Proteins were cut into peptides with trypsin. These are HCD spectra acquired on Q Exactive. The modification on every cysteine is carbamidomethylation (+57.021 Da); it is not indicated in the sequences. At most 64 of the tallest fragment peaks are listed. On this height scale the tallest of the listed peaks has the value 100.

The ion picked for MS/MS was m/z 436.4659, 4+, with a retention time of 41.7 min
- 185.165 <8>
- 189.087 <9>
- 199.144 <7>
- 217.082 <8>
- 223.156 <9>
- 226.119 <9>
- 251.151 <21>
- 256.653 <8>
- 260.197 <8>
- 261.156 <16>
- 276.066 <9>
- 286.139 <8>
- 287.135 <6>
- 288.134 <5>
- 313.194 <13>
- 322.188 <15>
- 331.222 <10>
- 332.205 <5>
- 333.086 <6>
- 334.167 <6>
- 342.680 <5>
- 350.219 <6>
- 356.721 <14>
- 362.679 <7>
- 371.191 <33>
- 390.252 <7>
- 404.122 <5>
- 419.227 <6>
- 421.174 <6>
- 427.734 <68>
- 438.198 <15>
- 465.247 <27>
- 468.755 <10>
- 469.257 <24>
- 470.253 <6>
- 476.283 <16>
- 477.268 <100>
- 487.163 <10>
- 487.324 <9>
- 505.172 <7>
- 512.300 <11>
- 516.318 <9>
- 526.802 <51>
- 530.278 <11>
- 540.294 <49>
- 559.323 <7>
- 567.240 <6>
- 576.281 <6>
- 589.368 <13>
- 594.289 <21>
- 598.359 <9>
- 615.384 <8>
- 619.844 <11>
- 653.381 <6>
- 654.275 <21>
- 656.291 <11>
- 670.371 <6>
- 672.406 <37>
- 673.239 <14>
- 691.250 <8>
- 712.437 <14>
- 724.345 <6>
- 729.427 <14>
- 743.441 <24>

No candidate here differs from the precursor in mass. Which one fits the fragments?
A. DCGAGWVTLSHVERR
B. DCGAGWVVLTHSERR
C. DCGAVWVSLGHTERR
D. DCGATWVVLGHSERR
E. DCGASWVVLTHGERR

The answer is D. Compare the matched b and y ions: 6 for A, 6 for B, 5 for C, 13 for D and 5 for E.

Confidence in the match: very strong
Ion assignments:
  189.09 SE-CO internal
  199.14 VV internal
  217.08 SE internal
  276.07 b2
  288.13 TW internal
  331.22 y2
  333.09 b3
  334.17 y5-NH3++
  342.68 y5++
  362.68 y6-NH3++
  371.19 y6++
  404.12 b4
  419.23 y7-NH3++
  427.73 y7++
  468.76 y8-NH3++
  477.27 y8++
  487.16 b5-H2O
  505.17 b5
  526.80 y9++
  619.84 y10++
  670.37 y11++
  673.24 b6-H2O
  691.25 b6
  724.35 y6-NH3
Further peaks fit a co-eluting peptide: HLVDEPQNLIK, charge 3, m/z 435.91; its peaks: b2 251.15, y2 260.20, b3 350.22, b4 465.25, y4 487.32, b5 594.29, y5 615.38, y6 712.44